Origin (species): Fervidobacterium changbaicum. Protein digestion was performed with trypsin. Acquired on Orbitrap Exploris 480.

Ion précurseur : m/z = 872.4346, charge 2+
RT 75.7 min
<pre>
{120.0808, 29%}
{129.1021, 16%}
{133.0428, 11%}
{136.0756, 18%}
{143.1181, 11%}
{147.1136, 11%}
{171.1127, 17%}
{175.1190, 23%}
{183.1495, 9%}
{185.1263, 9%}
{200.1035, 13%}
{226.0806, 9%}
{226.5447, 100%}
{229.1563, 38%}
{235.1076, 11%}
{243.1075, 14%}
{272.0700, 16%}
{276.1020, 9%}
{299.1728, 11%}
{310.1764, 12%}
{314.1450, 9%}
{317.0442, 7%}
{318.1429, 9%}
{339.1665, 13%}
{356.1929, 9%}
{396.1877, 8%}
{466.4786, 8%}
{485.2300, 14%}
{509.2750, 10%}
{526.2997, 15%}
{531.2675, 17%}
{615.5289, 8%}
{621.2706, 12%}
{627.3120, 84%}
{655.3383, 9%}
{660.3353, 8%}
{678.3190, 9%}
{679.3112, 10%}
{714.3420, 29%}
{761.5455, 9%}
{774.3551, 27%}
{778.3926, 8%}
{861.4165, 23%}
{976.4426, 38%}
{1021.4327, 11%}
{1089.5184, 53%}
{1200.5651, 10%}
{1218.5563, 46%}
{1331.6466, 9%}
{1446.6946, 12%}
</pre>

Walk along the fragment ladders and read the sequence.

The 2+ precursor ion, m/z 872.4346, has neutral mass 1742.855 Da.

Starting from water plus a proton (19.018), the y series reads from the C-terminus:
y1 147.1136: +128.0958 = K
y2 310.1764: +163.0628 = Y
y? 627.3120: +317.1356 = a gap (could be M + W, in either order)
y? 714.3420: +87.0300 = S
y? 861.4165: +147.0745 = F
y? 976.4426: +115.0261 = D
y? 1089.5184: +113.0758 = L/I
y? 1218.5563: +129.0379 = E
y? 1331.6466: +113.0903 = L/I
Gap between the last y ion and the whole peptide (MH+): 412.22 = an unresolved gap

Beginning at a proton (1.007), read the b ions from the N-terminus:
b2 171.1127: +170.1054 = a gap (could be A + V, or G + L/I, in either order)
b3 299.1728: +128.0601 = Q
b5 526.2997: +227.1269 = a gap (could be A + R, or L/I + N, or Q + V, in either order)
b6 655.3383: +129.0386 = E

The complement of y 1331.6466 lies 114.05 from b 299.1728: N

So far the sequence reads (170.1054 Da)QNLELDFS(317.1356 Da)YK, with masses in place of the unread parts. Mass does not tell L from I, so L stands for either.

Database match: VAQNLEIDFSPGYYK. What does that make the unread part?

VA weighs 170.106, for the gap of 170.1054.
PGY weighs 317.138, for the gap of 317.1356.
Its calculated mass is 1742.852 Da, and the precursor gives 1742.855.

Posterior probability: 99%
Labelled peaks:
147.1136 y1+
310.1764 y2+
627.3120 y5+
714.3420 y6+
861.4165 y7+
976.4426 y8+
1089.5184 y9+
1218.5563 y10+
1331.6466 y11+
171.1127 b2+
299.1728 b3+
526.2997 b5+
655.3383 b6+
129.1021 y1-H2O+
1200.5651 y10-H2O+
396.1877 b4-NH3+
509.2750 b5-NH3+
143.1181 a2+
200.1035 AQ internal
235.1076 FS internal
243.1075 QN internal
314.1450 AQN internal
318.1429 PGY internal
356.1929 QNL internal
120.0808 F immonium
136.0756 Y immonium